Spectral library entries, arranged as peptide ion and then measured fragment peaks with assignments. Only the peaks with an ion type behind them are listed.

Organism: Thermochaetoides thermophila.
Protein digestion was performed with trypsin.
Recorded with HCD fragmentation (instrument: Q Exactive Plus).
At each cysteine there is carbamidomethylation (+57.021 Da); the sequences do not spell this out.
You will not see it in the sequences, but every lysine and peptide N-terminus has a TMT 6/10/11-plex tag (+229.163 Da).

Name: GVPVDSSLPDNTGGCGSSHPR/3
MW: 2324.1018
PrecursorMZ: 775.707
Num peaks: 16
110.071 40 immonium H
133.043 15 immonium C(cam)
175.119 27 y1
230.170 100 intact tag
272.171 23 y2
386.260 44 b2
582.385 15 b4
697.411 39 b5
784.444 22 b6
853.467 40 b7-H2O
871.474 45 b7
914.391 48 y9
984.556 25 b8
1015.441 18 y10
1129.488 17 y11
1341.562 39 y13
Probability: 99%